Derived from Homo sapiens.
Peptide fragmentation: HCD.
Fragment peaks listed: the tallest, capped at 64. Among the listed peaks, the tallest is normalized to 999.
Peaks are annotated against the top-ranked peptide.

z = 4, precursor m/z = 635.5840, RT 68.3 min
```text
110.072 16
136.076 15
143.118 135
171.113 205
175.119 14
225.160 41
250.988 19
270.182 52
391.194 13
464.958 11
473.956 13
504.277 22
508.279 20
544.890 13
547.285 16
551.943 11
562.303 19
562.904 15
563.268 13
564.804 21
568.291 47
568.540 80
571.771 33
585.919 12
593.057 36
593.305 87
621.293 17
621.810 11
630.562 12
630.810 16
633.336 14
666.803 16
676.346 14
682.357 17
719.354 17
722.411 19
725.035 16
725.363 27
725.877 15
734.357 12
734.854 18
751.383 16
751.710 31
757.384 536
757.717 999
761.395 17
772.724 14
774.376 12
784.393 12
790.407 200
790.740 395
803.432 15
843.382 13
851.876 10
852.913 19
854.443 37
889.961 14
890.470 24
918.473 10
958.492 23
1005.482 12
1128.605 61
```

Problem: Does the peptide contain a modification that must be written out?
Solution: The answer is no.

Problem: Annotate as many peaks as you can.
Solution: 175.12 (y1 +R), 391.19 (y3 +TD), 504.28 (y4 +L), 918.47 (y7 +DWL), 1128.61 (y9 +PL), 564.80 (y9 2+), 633.34 (y10 2+ +H), 725.88 (y12 2+ +GQ), 854.44 (y15 2+ +SVA), 889.96 (y16 2+ +A), 958.49 (y17 2+ +H), 725.04 (y19 3+ +EQ), 757.38 (y20 3+ +P), 568.29 (y20 4+), 790.41 (y21 3+ +V), 593.06 (y21 4+), 171.11 (b2 +AV), 270.18 (b3 +V), 761.40 (b7), 143.12 (a2), 110.07 (imm. H), 568.54 (y20 4+ 13C), 593.31 (y21 4+ 13C), 725.36 (y19 3+ 13C), 757.72 (y20 3+ 13C), 790.74 (y21 3+ 13C), 890.47 (y16 2+ 13C)

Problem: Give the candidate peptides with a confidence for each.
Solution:
* AVVPEQHASVAGQHPLDWLLTDR | confident, 99%